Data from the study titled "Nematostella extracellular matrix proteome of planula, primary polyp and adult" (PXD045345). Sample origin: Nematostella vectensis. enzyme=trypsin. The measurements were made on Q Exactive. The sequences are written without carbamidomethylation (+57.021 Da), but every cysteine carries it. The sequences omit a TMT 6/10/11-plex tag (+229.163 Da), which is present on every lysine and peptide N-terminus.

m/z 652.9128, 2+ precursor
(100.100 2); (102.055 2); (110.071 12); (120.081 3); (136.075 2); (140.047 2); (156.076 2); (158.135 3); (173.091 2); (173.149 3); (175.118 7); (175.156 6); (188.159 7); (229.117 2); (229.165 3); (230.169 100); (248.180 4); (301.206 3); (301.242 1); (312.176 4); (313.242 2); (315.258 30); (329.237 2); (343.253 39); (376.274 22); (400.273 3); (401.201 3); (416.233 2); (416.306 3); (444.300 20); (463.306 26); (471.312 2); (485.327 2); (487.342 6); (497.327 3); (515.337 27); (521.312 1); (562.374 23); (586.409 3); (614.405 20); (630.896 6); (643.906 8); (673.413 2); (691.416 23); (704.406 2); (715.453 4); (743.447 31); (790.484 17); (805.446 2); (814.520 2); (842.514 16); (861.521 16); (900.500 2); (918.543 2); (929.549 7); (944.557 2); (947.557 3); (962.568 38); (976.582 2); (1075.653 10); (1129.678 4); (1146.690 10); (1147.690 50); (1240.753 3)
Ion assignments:
- 102.06: immonium E
- 173.09: internal TA
- 229.12: internal VE
- 230.17: cleaved tag
- 315.26: a1
- 343.25: b1
- 376.27: y1
- 401.20: internal TAVE
- 416.31: a2
- 444.30: b2
- 463.31: y2
- 487.34: a3
- 497.33: b3-H2O
- 515.34: b3
- 562.37: y3
- 586.41: a4
- 614.41: b4
- 643.91: precursor-H2O^2
- 691.42: y4
- 715.45: a5
- 743.45: b5
- 790.48: y5
- 814.52: a6
- 842.51: b6
- 861.52: y6
- 929.55: b7
- 944.56: y7-H2O
- 962.57: y7
Proposed peptide: ITAVEVSK (prob. 75%)
Precursor neutral mass: 1303.811 Da